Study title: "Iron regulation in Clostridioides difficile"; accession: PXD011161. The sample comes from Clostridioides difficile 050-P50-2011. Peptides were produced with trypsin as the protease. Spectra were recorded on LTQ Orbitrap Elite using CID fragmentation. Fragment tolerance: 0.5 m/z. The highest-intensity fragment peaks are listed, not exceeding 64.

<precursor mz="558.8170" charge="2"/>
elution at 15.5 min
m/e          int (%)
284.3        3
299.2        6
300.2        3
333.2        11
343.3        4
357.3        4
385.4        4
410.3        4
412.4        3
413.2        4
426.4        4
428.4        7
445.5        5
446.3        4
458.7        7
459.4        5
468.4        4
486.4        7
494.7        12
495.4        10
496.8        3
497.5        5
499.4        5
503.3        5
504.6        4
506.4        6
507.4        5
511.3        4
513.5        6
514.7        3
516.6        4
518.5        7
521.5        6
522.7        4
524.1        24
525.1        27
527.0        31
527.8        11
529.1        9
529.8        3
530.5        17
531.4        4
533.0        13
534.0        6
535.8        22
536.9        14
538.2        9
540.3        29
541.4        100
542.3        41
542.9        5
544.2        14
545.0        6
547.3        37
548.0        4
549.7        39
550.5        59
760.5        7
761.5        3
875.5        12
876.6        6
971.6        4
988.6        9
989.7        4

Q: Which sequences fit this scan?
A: KIDEKEINK
Estimated probability: 95%

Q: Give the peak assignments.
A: 503.3 y4; 760.5 y6; 875.5 y7; 988.6 y8; 971.6 y8-NH3; 468.4 b4-H2O; 549.7 precursor-H2O^2; 761.5 y6 isotope; 876.6 y7 isotope; 989.7 y8 isotope

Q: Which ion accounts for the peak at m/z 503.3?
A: m/z 503.3 is y4: the last 4 residues (EINK), charge 1+.

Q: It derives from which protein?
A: non-specific serine/threonine protein kinase (pknB, A0A9P3WRT1), residues 289 to 297 (shared; other genes: 3).